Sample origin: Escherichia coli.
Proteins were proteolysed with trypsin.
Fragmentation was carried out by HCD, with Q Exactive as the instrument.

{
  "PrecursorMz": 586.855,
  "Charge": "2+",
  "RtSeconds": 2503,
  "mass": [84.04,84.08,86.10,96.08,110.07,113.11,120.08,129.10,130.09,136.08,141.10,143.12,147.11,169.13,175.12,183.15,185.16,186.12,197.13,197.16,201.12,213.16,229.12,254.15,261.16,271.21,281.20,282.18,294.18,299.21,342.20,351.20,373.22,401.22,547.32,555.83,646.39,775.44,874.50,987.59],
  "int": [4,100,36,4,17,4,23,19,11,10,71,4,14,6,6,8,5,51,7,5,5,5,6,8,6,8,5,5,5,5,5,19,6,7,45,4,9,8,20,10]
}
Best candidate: [Carbamidomethyl]-KLVEVPVGFK - 0.75; alternatively K[Carbamidomethyl]LVEVPVGFK - 0.15
Taxon: Escherichia coli | Precursor neutral mass: 1171.695 Da
Peaks accounted for under the best match:
84.04 Imm-E-H2O
84.08 Imm-K-NH3
86.10 Imm-L/I
120.08 Imm-F
129.10 y1-H2O
130.09 y1-NH3
147.11 y1
169.13 int VP-CO
185.16 int LV-CO
186.12 b1
197.13 int VP
201.12 int VE-CO
213.16 int LV
229.12 int VE
254.15 int PVG
271.21 a2
281.20 b2-H2O
282.18 b2-NH3
294.18 y2
299.21 b2
342.20 int LVE
351.20 y3
401.22 int PVGF
547.32 y5
646.39 y6
775.44 y7
874.50 y8
987.59 y9